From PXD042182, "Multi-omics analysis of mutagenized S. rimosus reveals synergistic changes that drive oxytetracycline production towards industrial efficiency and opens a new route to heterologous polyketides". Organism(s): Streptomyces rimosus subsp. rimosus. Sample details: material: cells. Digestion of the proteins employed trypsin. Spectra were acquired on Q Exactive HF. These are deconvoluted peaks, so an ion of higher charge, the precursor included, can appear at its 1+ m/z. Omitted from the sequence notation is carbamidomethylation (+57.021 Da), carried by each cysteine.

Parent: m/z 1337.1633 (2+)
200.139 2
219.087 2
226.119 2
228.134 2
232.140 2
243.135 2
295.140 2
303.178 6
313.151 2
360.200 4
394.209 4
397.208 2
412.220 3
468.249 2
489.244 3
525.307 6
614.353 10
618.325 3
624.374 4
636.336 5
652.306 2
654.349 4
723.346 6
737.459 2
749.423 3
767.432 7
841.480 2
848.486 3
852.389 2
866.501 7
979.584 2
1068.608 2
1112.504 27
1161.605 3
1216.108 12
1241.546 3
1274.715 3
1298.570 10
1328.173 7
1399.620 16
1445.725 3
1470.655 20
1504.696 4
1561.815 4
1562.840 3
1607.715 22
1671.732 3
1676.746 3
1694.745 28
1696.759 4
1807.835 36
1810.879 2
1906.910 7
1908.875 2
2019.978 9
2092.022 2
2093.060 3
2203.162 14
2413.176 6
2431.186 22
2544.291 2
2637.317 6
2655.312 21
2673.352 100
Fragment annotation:
mz,ion
1807.835,y16
1694.745,y15
1112.504,y9
1607.715,y14
2431.186,y23
1470.655,y13
1399.620,y12
1216.108,y23²⁺
1298.570,y11
2019.978,y18
1328.173,prec-H2O²⁺
767.432,b8
1906.910,y17
866.501,b9
723.346,y6
525.307,int PAGSVL
2413.176,y23-H2O
636.336,b7-H2O
654.349,b7
360.200,y3
1561.815,b16
749.423,b8-H2O
1241.546,y10
489.244,y4
1274.715,b13
412.220,int PAGSV
1676.746,y15-H2O
848.486,b9-H2O
979.584,b10
2544.291,y24
852.389,y7
652.306,y5
232.140,y2
226.119,int PAG
313.151,int PAGS
243.135,b2
468.249,b5
Rank 1: ELPAGSVLVLSHATGEPYEAYEQGR
Probability correct: 99%
Modified residues: none
Elemental formula: C118H181N31O40
Calculated mass: 2672.3082 Da
Precursor mass error: +1.4 ppm
Share of listed intensity explained: 59%
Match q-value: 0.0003
Source protein: S-adenosyl methyltransferase (SRIMR7_05735, A0ABY3YVG7)
Residues: 202-226
Observed mass: 2672.312 Da